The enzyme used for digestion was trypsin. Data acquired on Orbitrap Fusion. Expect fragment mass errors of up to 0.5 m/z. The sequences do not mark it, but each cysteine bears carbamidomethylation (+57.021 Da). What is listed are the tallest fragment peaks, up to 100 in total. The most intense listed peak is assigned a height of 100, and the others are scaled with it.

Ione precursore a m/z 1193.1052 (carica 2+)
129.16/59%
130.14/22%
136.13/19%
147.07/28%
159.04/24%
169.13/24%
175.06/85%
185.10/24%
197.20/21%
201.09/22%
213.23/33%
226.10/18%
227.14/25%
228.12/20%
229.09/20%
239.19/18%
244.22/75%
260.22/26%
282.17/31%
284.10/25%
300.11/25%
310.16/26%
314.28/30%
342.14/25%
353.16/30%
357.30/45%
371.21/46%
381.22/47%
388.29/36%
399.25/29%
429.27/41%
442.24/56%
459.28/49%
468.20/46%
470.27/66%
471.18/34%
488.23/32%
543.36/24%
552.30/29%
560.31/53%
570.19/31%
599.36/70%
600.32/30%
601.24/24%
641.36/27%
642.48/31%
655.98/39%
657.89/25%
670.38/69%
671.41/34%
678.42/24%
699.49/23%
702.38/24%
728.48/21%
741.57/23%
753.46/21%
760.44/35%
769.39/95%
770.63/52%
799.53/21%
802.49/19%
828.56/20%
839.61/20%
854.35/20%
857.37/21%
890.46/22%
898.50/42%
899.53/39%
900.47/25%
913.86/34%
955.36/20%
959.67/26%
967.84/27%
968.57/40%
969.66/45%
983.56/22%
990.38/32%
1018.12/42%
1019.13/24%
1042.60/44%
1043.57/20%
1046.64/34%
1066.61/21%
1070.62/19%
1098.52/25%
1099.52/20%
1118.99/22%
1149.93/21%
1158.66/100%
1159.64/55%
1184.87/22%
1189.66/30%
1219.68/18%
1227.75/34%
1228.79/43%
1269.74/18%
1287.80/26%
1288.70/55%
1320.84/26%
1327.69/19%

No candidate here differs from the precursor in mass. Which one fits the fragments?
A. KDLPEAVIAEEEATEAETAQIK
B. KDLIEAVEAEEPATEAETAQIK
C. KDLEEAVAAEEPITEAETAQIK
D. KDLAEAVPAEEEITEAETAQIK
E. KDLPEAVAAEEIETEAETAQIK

Pick B, KDLIEAVEAEEPATEAETAQIK. b and y ions that find a matching peak: 12 for A, 20 for B, 12 for C, 11 for D and 11 for E.

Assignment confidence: high, 99%
Explained peaks: [(129.16, "y1-H2O"), (147.07, "y1"), (226.10, "b2-H2O"), (227.14, "b2-NH3"), (244.22, "b2"), (260.22, "y2"), (357.30, "b3"), (388.29, "y3"), (459.28, "y4"), (470.27, "b4"), (543.36, "y5-NH3"), (560.31, "y5"), (599.36, "b5"), (600.32, "b5+i"), (670.38, "b6"), (671.41, "b6+i"), (760.44, "y7"), (769.39, "b7"), (898.50, "b8"), (969.66, "b9"), (990.38, "y9"), (1070.62, "a10"), (1098.52, "b10"), (1099.52, "b10+i"), (1158.66, "y11"), (1159.64, "y11+i"), (1227.75, "b11"), (1287.80, "y12")]